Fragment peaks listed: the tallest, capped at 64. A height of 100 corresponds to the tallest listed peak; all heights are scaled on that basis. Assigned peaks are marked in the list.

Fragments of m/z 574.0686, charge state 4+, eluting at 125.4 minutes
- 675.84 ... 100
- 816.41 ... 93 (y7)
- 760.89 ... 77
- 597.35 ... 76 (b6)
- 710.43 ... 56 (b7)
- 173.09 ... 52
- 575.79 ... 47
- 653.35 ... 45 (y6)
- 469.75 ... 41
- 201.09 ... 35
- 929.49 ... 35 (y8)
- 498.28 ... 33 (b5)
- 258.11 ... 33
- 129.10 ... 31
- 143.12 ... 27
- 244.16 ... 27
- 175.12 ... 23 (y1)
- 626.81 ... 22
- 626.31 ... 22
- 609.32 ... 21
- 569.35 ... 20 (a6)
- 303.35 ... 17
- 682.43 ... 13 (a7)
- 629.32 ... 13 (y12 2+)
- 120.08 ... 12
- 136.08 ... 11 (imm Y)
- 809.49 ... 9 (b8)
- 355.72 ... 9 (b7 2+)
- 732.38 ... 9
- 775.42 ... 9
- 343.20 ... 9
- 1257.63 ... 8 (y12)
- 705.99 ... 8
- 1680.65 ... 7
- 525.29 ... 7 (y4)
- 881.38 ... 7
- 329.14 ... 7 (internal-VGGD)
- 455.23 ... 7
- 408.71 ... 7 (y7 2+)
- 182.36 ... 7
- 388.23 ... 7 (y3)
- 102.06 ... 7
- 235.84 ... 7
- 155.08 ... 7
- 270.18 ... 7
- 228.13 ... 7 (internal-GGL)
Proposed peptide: RGGLNVIVAGVGGDVIYGAHNVR
Probability correct: 99%
Modifications: none
Chemical formula: C100H165N33O29
Theoretical neutral mass: 2292.2451 Da
Error: +0.1 ppm
Bond coverage: 11 of 22
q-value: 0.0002
Measured neutral mass: 2292.245 Da

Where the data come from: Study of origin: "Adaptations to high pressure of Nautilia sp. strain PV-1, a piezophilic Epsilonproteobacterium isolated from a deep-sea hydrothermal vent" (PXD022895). The sample was sourced from Nautilia sp. PV-1. Experimental condition: strain: PV-1; material: cells; genome: NZ_CP026530. Peptides were produced with trypsin as the protease. Instrument for these spectra: Q Exactive HF.